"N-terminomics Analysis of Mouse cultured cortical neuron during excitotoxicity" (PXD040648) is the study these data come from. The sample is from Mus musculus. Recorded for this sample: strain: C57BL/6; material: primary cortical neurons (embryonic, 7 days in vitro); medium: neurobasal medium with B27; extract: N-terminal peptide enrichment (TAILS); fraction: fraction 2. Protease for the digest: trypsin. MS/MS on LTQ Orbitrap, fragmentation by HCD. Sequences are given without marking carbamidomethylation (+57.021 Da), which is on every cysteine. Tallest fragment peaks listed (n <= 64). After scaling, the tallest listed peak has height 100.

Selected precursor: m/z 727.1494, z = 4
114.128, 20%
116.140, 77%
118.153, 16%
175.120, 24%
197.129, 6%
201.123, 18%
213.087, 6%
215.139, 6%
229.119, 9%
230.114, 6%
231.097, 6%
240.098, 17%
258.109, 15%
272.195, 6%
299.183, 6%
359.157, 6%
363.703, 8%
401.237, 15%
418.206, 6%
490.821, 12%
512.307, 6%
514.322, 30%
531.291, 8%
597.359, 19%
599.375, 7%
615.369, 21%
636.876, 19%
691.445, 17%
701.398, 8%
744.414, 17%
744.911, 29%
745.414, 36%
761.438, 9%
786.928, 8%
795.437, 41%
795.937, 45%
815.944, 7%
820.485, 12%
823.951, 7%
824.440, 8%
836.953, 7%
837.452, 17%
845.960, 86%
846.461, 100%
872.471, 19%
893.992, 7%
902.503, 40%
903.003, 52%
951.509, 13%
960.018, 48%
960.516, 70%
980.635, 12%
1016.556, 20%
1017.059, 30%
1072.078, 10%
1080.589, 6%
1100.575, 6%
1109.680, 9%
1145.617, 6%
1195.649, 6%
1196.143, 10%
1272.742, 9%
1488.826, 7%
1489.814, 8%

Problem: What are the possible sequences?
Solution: (me2+4)-IQEITEQLDITTSEYEK(me2+4)EK(me2+4)LNER
Assignment confidence: 0.90

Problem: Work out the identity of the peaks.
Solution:
175.12 → y1
418.21 → y3
531.29 → y4
691.45 → y5
820.49 → y6
980.64 → y7
490.82 → y7++
1109.68 → y8
1272.74 → y9
636.88 → y9++
701.40 → y10++
1488.83 → y11
744.91 → y11++
795.44 → y12++
845.96 → y13++
902.50 → y14++
960.02 → y15++
1016.56 → y16++
1080.59 → y17++
786.93 → y12-NH3++
836.95 → y13-H2O++
837.45 → y13-NH3++
893.99 → y14-NH3++
951.51 → y15-NH3++
1072.08 → y17-NH3++
599.38 → b5-H2O
118.15 → a1
197.13 → internal-IT-H2O
201.12 → internal-LD-CO
213.09 → internal-TE-H2O
215.14 → internal-IT
229.12 → internal-LD
230.11 → internal-QE-CO
231.10 → internal-TE
240.10 → internal-QE-H2O
258.11 → internal-QE
359.16 → internal-TEQ
745.41 → y11++ 13C
795.94 → y12++ 13C
846.46 → y13++ 13C
903.00 → y14++ 13C
960.52 → y15++ 13C
1017.06 → y16++ 13C

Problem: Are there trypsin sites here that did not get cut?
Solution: Missed cleavages: none.

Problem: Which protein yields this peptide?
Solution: 60 kDa heat shock protein, mitochondrial (Hspd1, P63038), residues 371 to 393.